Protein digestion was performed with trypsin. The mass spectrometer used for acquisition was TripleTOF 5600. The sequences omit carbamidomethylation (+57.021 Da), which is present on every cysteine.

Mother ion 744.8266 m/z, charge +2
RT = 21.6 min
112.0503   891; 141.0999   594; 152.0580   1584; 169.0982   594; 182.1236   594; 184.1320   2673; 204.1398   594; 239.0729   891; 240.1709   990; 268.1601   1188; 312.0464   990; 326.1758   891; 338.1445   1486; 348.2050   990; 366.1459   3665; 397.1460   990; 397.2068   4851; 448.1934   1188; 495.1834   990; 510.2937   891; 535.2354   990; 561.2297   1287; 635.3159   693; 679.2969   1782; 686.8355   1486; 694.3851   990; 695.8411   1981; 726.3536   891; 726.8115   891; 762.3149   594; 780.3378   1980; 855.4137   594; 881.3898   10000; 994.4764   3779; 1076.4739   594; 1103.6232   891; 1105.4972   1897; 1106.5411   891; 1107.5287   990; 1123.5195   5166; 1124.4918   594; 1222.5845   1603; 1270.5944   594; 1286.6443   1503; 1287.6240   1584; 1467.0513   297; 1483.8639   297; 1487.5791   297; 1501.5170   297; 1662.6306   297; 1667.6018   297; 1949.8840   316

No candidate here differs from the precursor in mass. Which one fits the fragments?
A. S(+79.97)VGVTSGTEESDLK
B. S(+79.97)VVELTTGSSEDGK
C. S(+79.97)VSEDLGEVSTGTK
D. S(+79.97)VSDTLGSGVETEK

B fits best.

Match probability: 99%
Peak labels: 881.3898: y_9, 1123.5195: y_11, 397.2068: b_4-98, 994.4764: y_10, 366.1459: b_3, 695.8411: precursor-98^2+, 780.3378: y_8, 1105.4972: y_11-18, 679.2969: y_7, 1222.5845: y_12, 338.1445: a_3, 495.1834: b_4, 535.2354: y_5, 510.2937: b_5-98, 169.0982: b_2-98, 762.3149: y_8-18